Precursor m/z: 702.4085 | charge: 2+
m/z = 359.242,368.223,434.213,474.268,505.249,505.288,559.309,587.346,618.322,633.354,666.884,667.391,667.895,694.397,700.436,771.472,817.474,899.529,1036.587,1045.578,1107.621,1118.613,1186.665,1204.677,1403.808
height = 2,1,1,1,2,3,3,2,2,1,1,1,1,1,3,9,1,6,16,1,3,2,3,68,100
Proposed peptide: AKPAHQAIIDLAR
ID confidence: 99%
Not ruled out: none in contention
Chemical formula: C62H106N20O17; Calculated mass: 1402.8045 Da; Matched intensity: 97%; Cleavages seen: 10 of 12; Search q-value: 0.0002; From protein: Inosine-uridine nucleoside N-ribohydrolase (CCNA_02698, A0A0H3CBA8); Protein positions: 104-116
Peak annotations: 359.242 (y3) | 368.223 (b4) | 434.213 (internal PAHQ) | 474.268 (y4) | 505.249 (internal PAHQA) | 505.288 (b5) | 587.346 (y5) | 633.354 (b6) | 666.884 (y12^2) | 667.391 (y12^2+i) | 667.895 (y12^2+2i) | 700.436 (y6) | 771.472 (y7) | 817.474 (b8) | 899.529 (y8) | 1036.587 (y9) | 1045.578 (b10) | 1107.621 (y10) | 1186.665 (y11-H2O) | 1204.677 (y11) | 1403.808 (parent)

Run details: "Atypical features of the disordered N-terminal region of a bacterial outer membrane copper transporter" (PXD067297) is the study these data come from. Organism(s): Caulobacter vibrioides NA1000. Experimental condition: strain: NA1000; medium: PYE. The peptides result from digestion with trypsin. Instrument = timsTOF Pro.